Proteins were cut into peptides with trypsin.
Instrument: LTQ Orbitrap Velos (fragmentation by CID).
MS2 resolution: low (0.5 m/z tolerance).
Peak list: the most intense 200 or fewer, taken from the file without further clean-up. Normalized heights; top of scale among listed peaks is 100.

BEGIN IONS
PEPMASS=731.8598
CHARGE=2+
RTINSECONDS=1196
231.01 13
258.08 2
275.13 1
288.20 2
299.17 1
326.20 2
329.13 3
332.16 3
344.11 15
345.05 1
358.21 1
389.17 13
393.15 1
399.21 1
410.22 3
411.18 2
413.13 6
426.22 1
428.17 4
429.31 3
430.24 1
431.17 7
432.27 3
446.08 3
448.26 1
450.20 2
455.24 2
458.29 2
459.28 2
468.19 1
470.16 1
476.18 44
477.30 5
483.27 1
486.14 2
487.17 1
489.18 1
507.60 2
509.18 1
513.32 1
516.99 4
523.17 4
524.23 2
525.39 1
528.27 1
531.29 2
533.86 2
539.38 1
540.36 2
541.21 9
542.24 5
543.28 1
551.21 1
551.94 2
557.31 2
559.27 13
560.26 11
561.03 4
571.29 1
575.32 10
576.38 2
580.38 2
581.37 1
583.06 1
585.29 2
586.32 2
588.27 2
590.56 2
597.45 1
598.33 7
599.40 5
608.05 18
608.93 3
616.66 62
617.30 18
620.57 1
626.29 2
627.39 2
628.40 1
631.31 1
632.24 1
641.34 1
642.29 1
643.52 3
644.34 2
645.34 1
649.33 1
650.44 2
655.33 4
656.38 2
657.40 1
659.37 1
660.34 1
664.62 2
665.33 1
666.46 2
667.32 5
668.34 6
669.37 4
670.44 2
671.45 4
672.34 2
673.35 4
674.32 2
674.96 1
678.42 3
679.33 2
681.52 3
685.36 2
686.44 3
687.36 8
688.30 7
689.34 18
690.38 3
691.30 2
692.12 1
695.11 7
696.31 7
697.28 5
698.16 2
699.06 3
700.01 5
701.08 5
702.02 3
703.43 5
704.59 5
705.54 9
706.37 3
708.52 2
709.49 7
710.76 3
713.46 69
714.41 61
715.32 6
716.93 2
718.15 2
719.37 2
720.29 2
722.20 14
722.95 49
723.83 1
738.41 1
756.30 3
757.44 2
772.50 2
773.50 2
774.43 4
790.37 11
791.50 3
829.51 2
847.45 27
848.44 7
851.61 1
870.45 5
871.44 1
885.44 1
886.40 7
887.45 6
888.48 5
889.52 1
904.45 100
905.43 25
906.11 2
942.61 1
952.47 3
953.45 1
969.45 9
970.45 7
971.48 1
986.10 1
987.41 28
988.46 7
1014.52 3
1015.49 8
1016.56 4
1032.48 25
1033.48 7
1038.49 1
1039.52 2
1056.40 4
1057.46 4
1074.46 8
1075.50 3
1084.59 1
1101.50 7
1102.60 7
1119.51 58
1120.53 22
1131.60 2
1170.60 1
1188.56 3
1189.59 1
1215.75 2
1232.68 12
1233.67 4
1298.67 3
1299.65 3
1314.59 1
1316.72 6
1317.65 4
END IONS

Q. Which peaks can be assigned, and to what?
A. 332.16: y3 +GQK; 389.17: y4 +G; 476.18: y5 +S; 575.32: y6 +V; 689.34: y7 +N; 790.37: y8 +T; 847.45: y9 +G; 904.45: y10 +G; 1032.48: y11 +Q; 1119.51: y12 +S; 1232.68: y13 +I; 616.66: y13(2+); 231.01: b2 +TE; 344.11: b3 +I; 431.17: b4 +S; 559.27: b5 +Q; 673.35: b7 +GG; 774.43: b8 +T; 987.41: b10 +NV; 1074.46: b11 +S; 1131.60: b12 +G; 1188.56: b13 +G; 1316.72: b14 +Q; 458.29: y5-H2O; 557.31: y6-H2O; 886.40: y10-H2O; 1014.52: y11-H2O; 1015.49: y11-NH3; 1101.50: y12-H2O; 413.13: b4-H2O; 541.21: b5-H2O; 598.33: b6-H2O; 655.33: b7-H2O; 756.30: b8-H2O; 870.45: b9-H2O; 969.45: b10-H2O; 1056.40: b11-H2O; 1298.67: b14-H2O; 1299.65: b14-NH3; 722.95: p-H2O(2+); 432.27: b4 13C; 477.30: y5 13C; 576.38: y6 13C; 656.38: b7-H2O 13C; 674.32: b7 13C; 690.38: y7 13C; 757.44: b8-H2O 13C; 791.50: y8 13C; 848.44: y9 13C; 871.44: b9-H2O 13C; 905.43: y10 13C; 988.46: b10 13C; 1016.56: y11-NH3 13C; 1033.48: y11 13C; 1075.50: b11 13C; 1120.53: y12 13C; 1189.59: b13 13C; 1233.67: y13 13C; 1317.65: b14 13C

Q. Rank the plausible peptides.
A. TEISQGGTNVSGGQK (99%)

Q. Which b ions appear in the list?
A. b2, b3, b4, b5, b7, b8, b10, b11, b12, b13 and b14.

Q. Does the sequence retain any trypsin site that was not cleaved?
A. None.